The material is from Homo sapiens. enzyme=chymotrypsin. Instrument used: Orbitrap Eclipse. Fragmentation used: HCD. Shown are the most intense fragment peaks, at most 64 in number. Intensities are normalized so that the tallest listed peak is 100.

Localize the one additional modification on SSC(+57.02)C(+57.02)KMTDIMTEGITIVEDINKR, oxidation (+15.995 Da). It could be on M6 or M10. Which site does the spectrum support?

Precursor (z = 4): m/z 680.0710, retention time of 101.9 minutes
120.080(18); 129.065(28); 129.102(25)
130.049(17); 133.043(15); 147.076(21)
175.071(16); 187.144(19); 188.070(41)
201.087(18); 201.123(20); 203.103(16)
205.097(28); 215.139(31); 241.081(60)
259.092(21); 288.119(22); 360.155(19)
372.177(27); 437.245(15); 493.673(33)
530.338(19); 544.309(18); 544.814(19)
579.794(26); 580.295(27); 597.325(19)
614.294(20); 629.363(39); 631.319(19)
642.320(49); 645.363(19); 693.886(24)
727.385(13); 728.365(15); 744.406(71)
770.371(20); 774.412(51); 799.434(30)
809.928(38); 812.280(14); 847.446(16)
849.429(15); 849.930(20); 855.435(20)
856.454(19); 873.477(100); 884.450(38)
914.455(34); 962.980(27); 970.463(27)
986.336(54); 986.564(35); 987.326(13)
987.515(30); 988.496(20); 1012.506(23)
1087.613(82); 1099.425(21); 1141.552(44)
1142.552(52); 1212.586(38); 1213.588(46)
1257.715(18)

The fragment evidence, b8++ at 493.673, y14++ at 809.928 and b8 at 986.336, agrees with M6 but not with M10. It sits on M6: SSC(+57.02)C(+57.02)KM(+15.99)TDIMTEGITIVEDINKR.

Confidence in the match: almost certain, 99%
Peaks accounted for: 133.043 imm. C(cam), 147.076 a2, 175.071 b2, 288.119 TEG internal, 437.245 y7++, 493.673 b8++, 530.338 y4, 544.309 y9++, 544.814 y9++ isotope, 629.363 y11++, 645.363 y5, 693.886 y12++, 744.406 y13++, 774.412 y6, 809.928 y14++, 856.454 y7-NH3, 873.477 y7, 986.336 b8, 986.564 y8, 1087.613 y9, 1099.425 b9, 1257.715 y11